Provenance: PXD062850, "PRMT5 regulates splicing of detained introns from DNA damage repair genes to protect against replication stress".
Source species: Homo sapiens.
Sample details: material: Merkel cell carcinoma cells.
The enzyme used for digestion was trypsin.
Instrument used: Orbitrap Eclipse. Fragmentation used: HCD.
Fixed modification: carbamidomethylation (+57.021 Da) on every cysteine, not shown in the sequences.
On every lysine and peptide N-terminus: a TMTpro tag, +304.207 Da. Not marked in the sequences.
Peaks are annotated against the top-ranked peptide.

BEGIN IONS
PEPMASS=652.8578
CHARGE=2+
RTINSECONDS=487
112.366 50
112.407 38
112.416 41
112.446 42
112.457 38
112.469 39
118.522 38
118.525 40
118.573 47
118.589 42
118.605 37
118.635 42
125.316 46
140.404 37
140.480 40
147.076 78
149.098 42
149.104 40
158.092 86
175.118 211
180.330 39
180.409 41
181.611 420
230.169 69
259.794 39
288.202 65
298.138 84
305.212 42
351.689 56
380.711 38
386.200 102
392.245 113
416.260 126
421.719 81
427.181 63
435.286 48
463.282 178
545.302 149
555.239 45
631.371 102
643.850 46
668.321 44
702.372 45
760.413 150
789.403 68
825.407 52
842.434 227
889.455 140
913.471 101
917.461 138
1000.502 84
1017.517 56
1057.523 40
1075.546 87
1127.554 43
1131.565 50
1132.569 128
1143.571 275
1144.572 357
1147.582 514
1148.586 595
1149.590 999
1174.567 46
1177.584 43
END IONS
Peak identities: 842.434 [y7], 175.118 [y1], 463.282 [b2], 760.413 [b5], 545.302 [y4], 889.455 [b6], 416.260 [y3], 392.245 [b1], 631.371 [b4], 913.471 [y8], 158.092 [y1-NH3], 298.138 [internal PAE], 421.719 [y7(2+)], 288.202 [y2], 427.181 [internal PAEE], 1017.517 [b7], 825.407 [y7-NH3], 435.286 [a2], 643.850 [parent-H2O(2+)], 555.239 [internal PAEEQ], 668.321 [internal PAEEQL], 305.212 [whole tag]
ID: SAPAEEQLR (0.99)
Calculated monoisotopic mass: 1303.7057 Da
Precursor error: -3.5 ppm
Explained intensity: 30%
Cleavages seen: 7 of 8
Neutral mass: 1303.701 Da